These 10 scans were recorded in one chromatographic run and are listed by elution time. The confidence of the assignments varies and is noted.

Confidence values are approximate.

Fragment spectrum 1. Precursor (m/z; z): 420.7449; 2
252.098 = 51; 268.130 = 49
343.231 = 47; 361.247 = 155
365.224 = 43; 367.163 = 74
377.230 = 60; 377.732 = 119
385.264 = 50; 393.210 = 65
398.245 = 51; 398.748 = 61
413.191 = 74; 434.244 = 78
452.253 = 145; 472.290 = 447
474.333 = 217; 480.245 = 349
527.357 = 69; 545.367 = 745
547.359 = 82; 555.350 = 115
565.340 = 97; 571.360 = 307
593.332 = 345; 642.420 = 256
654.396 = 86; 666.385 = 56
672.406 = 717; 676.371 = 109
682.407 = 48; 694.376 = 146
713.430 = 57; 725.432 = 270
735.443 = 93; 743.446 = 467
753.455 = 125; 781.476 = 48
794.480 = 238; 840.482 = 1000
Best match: D(-h2o)TPALLTK (confidence 55%) or DT(-h2o)PALLTK (confidence 35%)
Observed mass: 839.475 Da
Peak assignments for the leading candidate:
840.482  p+
545.367  y5+
480.245  b5+
593.332  b6+
642.420  y6+
474.333  y4+
361.247  y3+
694.376  b7+
452.253  a5+
676.371  b7-H2O+
565.340  a6+
367.163  b4+
527.357  y5-H2O+
666.385  a7+
268.130  a3+
343.231  y3-H2O+

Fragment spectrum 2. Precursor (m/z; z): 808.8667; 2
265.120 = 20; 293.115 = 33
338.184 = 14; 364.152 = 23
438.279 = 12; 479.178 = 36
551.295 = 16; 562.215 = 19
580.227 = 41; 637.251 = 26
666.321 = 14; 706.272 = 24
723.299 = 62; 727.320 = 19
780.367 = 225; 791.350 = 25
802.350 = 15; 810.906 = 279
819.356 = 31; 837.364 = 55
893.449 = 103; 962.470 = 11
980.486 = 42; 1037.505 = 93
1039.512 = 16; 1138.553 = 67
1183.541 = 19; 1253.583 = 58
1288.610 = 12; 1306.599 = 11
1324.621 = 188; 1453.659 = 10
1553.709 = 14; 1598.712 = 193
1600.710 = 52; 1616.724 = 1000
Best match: YEADTGSLGGN(deam)NVYR (confidence 95%)
Mass error: +4.6 ppm | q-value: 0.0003 | Observed mass: 1615.719 Da | Stretches of unproven order: N12-V13, Y14-R15
Peak assignments:
1616.724  p+
780.367  y7+
1324.621  y13+
893.449  y8+
1037.505  y10+
1138.553  y11+
1253.583  y12+
837.364  b8+
980.486  y9+
580.227  b5+
479.178  b4+
293.115  b2+
819.356  b8-H2O+
637.251  b6+
706.272  b7-H2O+
364.152  b3+
265.120  a2+
562.215  b5-H2O+
551.295  y4+
666.321  y5+
338.184  y2+
1306.599  y13-H2O+
962.470  y9-H2O+
1453.659  y14+

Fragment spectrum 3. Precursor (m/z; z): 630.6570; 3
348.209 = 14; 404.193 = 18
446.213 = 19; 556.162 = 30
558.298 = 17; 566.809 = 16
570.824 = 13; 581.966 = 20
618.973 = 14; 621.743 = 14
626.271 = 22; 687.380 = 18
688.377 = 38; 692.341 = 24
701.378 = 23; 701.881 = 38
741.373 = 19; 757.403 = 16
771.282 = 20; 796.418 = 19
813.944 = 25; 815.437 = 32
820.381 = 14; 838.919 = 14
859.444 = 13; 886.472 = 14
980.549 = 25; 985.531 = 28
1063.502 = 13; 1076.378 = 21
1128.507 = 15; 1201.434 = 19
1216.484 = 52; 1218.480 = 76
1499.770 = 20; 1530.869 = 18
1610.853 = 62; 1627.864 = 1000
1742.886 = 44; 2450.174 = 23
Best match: unassigned
Observed mass: 1888.949 Da

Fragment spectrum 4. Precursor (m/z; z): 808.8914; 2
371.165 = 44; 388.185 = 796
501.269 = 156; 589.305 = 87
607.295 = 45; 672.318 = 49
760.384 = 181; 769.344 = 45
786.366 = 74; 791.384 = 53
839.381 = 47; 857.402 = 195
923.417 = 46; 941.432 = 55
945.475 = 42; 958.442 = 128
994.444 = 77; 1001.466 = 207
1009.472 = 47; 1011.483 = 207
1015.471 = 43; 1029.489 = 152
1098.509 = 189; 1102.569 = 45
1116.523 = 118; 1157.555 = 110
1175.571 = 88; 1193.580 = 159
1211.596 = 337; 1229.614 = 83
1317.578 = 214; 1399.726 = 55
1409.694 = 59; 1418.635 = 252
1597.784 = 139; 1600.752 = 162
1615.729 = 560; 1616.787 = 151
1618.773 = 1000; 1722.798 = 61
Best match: TIQAEENATASLPTGN (confidence 90%)
Mass error: -0.4 ppm | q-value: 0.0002 | Observed mass: 1615.768 Da | Stretches of unproven order: T1-E6, P13-N16
Peak assignments:
388.185  y4+
1211.596  b12-H2O+
1011.483  b10-H2O+
857.402  b8+
1098.509  b11-H2O+
760.384  y8+
501.269  y5+
1029.489  b10+
1616.787  p+
958.442  b9+
1116.523  b11+
1229.614  b12+
786.366  b7+
1409.694  b14-H2O+
941.432  b9-NH3+
672.318  b6+
769.344  b7-NH3+
945.475  y10+

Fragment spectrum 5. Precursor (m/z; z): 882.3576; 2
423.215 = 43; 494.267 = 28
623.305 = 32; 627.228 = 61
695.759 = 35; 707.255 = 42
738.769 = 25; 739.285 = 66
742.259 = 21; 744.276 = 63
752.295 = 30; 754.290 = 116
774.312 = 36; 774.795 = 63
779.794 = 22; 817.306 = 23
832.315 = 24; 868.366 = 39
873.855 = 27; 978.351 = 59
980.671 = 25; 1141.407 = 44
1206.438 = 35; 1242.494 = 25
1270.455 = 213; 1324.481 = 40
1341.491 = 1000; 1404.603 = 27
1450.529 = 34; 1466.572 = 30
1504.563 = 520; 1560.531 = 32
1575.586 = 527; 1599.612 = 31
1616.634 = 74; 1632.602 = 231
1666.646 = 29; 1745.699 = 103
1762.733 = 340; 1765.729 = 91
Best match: DC(cam)SEKNDEYEAYAGL (confidence 99%)
Mass error: +0.8 ppm | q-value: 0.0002 | Observed mass: 1762.701 Da | Stretches of unproven order: D1-E8
Peak assignments:
1341.491  b11+
1575.586  b13+
1504.563  b12+
1632.602  b14+
1270.455  b10+
744.276  b12-NH3++
627.228  b10-NH3++
978.351  b8+
1141.407  b9+
1324.481  b11-NH3+
623.305  y6+
494.267  y5+
873.855  p-NH3++
779.794  b13-NH3++

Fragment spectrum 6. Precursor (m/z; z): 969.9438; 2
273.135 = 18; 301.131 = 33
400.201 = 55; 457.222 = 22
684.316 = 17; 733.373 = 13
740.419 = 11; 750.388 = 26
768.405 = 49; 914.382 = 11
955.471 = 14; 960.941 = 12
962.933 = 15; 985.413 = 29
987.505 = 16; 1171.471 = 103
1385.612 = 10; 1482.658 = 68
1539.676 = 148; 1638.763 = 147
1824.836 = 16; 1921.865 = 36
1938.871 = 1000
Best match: NWVGPTIGEADDTAC(pam)YR (confidence 70%)
Observed mass: 1937.873 Da
Peak assignments:
1938.871  p+
1539.676  y14+
1638.763  y15+
1171.471  y10+
1482.658  y13+
400.201  b3+
768.405  b7+
301.131  b2+
985.413  y8+
750.388  b7-H2O+
457.222  b4+
273.135  a2+
684.316  y5+
1824.836  y16+
960.941  p-H2O++
914.382  y7+
1385.612  y12+

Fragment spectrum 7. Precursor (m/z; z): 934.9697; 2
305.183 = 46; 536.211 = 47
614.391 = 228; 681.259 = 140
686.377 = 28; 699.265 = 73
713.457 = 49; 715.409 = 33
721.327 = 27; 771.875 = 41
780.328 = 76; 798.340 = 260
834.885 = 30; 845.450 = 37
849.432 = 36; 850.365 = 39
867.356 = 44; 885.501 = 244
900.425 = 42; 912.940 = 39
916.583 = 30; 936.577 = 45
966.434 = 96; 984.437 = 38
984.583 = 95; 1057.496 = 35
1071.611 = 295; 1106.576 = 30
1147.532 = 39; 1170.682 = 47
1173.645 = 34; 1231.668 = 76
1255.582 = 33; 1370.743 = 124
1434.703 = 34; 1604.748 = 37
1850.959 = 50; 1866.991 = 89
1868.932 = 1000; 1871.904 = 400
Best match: TAM(ox)ESYVSVN(deam)GVPVIASK (confidence 85%)
Mass error: +0.6 ppm | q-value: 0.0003 | Observed mass: 1867.925 Da | Stretches of unproven order: T1-S5, N10-G11, P13-I15, A16-K18
Peak assignments:
1868.932  p+
1071.611  y11+
798.340  b7+
885.501  y9+
614.391  y6+
681.259  b6-H2O+
966.434  b9-H2O+
984.583  y10+
780.328  b7-H2O+
699.265  b6+
713.457  y7+
536.211  b5+
1170.682  y12+
305.183  y3+
867.356  b8-H2O+
984.437  b9+
1255.582  b12+

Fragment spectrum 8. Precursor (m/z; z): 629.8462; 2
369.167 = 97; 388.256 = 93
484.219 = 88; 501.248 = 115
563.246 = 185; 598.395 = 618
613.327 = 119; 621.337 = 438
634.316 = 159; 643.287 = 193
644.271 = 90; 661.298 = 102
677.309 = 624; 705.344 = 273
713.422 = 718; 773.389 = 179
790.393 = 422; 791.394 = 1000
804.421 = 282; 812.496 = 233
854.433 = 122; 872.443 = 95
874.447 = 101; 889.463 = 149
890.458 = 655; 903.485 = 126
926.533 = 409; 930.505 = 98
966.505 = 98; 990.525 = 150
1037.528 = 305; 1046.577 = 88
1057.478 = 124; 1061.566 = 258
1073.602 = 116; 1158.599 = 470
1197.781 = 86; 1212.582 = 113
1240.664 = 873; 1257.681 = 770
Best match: VPASVVAIC(cam)WR picked at isotope +1 (confidence 99%)
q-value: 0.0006 | Observed mass: 1257.678 Da (M+1 peak) | Stretches of unproven order: I8-R11
Peak assignments:
1257.681  p+
1158.599  y10+
804.421  y6+
705.344  y5+
1061.566  y9+
634.316  y4+
990.525  y8+
903.485  y7+

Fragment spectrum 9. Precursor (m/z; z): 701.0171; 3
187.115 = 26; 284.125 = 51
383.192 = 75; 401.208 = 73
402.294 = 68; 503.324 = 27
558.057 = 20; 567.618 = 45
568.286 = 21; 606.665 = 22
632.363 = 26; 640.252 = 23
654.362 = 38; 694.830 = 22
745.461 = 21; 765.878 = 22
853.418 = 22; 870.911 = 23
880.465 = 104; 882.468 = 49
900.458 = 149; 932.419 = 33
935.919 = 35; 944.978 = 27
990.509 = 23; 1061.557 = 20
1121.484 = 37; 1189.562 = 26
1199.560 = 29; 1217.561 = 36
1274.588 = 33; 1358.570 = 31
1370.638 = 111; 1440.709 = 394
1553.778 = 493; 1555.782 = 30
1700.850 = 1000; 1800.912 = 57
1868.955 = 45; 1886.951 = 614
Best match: DVSVFLAW(diox)AAEPEHDVRK (confidence 35%)
Observed mass: 2100.029 Da
Peak assignments:
1700.850  y14+
1886.951  y16+
1553.778  y13+
1440.709  y12+
900.458  y15++
880.465  y7+
383.192  b4-H2O+
401.208  b4+
284.125  b3-H2O+
1868.955  y16-H2O+
654.362  y5+

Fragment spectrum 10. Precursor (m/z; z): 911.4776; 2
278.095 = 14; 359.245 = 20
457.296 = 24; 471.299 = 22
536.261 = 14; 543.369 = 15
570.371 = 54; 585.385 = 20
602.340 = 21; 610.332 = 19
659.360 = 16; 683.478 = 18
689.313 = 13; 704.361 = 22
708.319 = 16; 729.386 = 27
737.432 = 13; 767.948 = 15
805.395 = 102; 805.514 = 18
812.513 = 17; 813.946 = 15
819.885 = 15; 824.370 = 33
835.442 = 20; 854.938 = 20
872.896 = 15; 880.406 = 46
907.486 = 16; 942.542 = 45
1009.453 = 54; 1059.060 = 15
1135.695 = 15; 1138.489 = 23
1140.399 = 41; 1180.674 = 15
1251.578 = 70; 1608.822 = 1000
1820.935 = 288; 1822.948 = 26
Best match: LVPFILEEGGDEFVEK picked at isotope +1 (confidence 90%)
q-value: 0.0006 | Protein: Crooked neck protein 1 (AM587_10009570, W2M6S9) | Taxon: Phytophthora nicotianae | Observed mass: 1820.941 Da (M+1 peak) | Stretches of unproven order: L1-I5, G9-K16
Peak assignments:
1820.935  p+
1251.578  y11+
570.371  b5+
1009.453  y9+
880.406  y8+
1138.489  y10+

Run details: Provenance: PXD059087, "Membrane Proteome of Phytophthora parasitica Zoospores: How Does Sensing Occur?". The sample originates from Phytophthora nicotianae. Sample details: material: zoospore flagella membrane fraction; time: zoospore stage; medium: V8 liquid medium, then 2% water agar for 7 days, zoospores released in water; extract: membrane-enriched (Mem-PER), SDS-PAGE gel band in-gel tryptic digest. Protein cleavage by trypsin. The mass spectrometer was timsTOF Pro.